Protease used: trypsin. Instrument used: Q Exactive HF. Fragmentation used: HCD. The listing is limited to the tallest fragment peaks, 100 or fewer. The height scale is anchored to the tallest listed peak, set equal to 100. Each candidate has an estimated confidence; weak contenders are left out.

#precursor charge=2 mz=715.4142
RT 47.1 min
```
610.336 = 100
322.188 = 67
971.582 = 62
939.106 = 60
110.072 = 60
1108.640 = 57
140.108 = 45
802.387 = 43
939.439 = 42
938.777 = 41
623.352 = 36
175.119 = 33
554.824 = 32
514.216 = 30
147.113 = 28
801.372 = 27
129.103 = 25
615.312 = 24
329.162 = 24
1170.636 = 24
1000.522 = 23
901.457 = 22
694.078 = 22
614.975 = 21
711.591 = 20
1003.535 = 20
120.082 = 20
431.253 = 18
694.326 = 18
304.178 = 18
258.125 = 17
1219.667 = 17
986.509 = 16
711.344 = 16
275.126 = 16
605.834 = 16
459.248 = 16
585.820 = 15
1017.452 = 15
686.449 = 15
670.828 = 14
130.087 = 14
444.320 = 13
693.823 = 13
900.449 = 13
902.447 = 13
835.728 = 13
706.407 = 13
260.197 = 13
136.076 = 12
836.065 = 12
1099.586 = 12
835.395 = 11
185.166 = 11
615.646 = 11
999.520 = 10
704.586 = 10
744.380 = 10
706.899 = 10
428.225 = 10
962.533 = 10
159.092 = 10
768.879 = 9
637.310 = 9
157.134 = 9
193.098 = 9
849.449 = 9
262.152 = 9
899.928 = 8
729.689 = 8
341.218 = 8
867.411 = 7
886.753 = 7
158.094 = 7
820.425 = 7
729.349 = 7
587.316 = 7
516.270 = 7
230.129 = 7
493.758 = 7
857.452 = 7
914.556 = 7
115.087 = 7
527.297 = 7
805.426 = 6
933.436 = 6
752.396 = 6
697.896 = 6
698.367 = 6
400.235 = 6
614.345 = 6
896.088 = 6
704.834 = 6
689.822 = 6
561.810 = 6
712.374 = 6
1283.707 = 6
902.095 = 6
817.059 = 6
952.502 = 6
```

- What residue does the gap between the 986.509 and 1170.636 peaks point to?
  Gap 184.127: lysine (K) with propionylation, residue mass 184.121.

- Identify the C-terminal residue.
  K (lysine).

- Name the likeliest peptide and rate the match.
  ALHHGIDLEK(prop)IK
Estimated confidence: 0.90

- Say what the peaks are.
  110.07 (H immonium); 129.10 (y1-H2O+); 130.09 (y1-NH3+); 147.11 (y1+); 157.13 (a2+); 260.20 (y2+); 304.18 (b3-H2O+); 322.19 (b3+); 431.25 (a4+); 444.32 (y3+); 459.25 (b4+); 493.76 (b9++); 516.27 (b5+); 554.82 (y9++); 585.82 (b10++); 614.35 (y10-H2O++); 623.35 (y10++); 686.45 (y5+); 706.41 (p-H2O++); 706.90 (p-NH3++); 744.38 (b7+); 914.56 (y7+); 971.58 (y8+); 986.51 (b9+); 1108.64 (y9+); 1170.64 (b10+); 1283.71 (b11+)

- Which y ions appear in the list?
  y1, y2, y3, y5, y7, y8, y9 and y10.

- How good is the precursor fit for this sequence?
  Taking 715.4117 as the calculated m/z, the error equals +3.5 ppm.